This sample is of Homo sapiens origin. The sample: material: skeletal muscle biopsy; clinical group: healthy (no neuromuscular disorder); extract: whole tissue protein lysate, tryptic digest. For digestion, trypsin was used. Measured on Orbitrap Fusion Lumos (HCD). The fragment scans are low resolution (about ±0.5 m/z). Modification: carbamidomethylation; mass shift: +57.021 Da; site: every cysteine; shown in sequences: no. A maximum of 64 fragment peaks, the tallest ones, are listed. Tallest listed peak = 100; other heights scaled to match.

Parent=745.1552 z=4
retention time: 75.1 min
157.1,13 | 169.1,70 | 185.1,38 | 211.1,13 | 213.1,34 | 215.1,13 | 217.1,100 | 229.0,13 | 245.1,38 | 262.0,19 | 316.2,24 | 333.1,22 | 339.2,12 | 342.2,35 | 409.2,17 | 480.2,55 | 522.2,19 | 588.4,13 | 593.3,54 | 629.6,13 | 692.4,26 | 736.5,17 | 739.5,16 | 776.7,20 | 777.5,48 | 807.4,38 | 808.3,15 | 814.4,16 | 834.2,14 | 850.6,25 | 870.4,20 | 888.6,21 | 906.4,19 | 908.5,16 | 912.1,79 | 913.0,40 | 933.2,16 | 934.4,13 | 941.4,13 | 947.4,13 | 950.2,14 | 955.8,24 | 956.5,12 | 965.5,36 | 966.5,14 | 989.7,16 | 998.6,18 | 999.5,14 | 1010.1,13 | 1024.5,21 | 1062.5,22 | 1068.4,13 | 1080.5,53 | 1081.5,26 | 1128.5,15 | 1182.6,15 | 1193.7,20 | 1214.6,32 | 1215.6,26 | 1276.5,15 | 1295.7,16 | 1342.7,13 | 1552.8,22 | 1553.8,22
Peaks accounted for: 262.0 is y2 | 409.2 is y3 | 522.2 is y4 | 814.4 is y6 | 998.6 is y8 | 1214.6 is y10 | 1342.7 is y11 | 1552.8 is y13 | 989.7 is y17++ | 850.6 is y22+++ | 912.1 is y24+++ | 955.8 is y25+++ | 245.1 is b2 | 316.2 is b3 | 1193.7 is b11-H2O | 1295.7 is b12-NH3 | 217.1 is a2 | 776.7 is y13++ or b21+++ | 999.5 is y8 M+1 | 1215.6 is y10 M+1 | 1553.8 is y13 M+1
Putative peptide: LMALSNEIKNPTIPLKSELAYEIFDK 0.99
Modifications: none
Elemental formula: C136H221N31O41S
Calculated monoisotopic mass: 2976.5882 Da
Precursor mass error: +1.2 ppm
Explained intensity: 36%
Precursor neutral mass: 2976.592 Da
Residues whose order the peaks leave open: S5-K9, N10-I13, P14-L15, S17-E18, L19-A20, Y21-E22, D25-K26